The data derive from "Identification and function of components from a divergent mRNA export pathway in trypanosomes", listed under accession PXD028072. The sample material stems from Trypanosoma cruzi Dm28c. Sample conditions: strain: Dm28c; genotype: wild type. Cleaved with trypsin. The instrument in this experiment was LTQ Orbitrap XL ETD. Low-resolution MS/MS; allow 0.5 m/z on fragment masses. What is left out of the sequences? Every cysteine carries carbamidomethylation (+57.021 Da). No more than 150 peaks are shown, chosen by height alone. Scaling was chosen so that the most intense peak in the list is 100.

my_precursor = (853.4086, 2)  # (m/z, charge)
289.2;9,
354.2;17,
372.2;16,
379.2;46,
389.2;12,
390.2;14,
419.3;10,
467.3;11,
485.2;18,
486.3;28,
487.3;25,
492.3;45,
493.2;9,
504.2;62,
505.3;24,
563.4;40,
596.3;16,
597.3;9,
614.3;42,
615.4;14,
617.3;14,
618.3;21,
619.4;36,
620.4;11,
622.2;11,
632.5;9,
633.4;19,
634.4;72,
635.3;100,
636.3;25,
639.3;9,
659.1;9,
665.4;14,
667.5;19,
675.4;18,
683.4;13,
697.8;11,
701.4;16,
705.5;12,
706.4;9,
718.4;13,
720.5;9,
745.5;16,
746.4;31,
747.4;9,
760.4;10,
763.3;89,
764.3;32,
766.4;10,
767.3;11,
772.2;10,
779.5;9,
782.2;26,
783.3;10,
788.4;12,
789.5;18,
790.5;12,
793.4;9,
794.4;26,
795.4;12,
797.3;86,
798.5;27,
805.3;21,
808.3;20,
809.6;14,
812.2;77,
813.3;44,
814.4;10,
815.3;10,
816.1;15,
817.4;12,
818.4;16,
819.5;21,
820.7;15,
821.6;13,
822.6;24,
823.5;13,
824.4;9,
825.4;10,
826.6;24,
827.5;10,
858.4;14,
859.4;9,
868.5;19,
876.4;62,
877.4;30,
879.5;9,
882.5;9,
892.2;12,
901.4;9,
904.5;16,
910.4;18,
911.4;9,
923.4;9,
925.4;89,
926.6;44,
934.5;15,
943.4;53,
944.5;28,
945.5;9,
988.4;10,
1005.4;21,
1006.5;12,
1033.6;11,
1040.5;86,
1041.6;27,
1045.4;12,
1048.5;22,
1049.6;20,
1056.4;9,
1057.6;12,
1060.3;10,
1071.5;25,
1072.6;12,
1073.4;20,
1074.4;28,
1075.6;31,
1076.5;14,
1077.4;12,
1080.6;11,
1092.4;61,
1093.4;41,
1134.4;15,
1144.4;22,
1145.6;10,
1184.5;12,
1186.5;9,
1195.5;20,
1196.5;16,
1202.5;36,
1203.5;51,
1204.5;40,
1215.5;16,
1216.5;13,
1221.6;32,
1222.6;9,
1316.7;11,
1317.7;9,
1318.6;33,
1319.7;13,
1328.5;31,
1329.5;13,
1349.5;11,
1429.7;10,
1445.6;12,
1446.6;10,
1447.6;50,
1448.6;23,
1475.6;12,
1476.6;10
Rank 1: [Acetyl]-ISELESELQMNTNR (prob. 75%) or anything else (prob. 25%)
Fragment ions:
| m/z | ion |
|---|---|
| 289.2 | y2 |
| 354.2 | b3-H2O |
| 372.2 | b3 |
| 390.2 | y3 |
| 467.3 | b4-H2O |
| 485.2 | b4 |
| 504.2 | y4 |
| 505.3 | y4 isotope |
| 596.3 | b5-H2O |
| 614.3 | b5 |
| 615.4 | b5 isotope |
| 618.3 | y5-NH3 |
| 635.3 | y5 |
| 636.3 | y5 isotope |
| 683.4 | b6-H2O |
| 701.4 | b6 |
| 763.3 | y6 |
| 764.3 | y6 isotope |
| 858.4 | y7-H2O |
| 876.4 | y7 |
| 877.4 | y7 isotope |
| 925.4 | b8-H2O |
| 926.6 | b8-H2O isotope |
| 943.4 | b8 |
| 944.5 | b8 isotope |
| 988.4 | y8-NH3 |
| 1005.4 | y8 |
| 1006.5 | y8 isotope |
| 1071.5 | b9 |
| 1072.6 | b9 isotope |
| 1074.4 | y9-H2O |
| 1092.4 | y9 |
| 1093.4 | y9 isotope |
| 1184.5 | b10-H2O |
| 1202.5 | b10 |
| 1221.6 | y10 |
| 1222.6 | y10 isotope |
| 1445.6 | y12-H2O |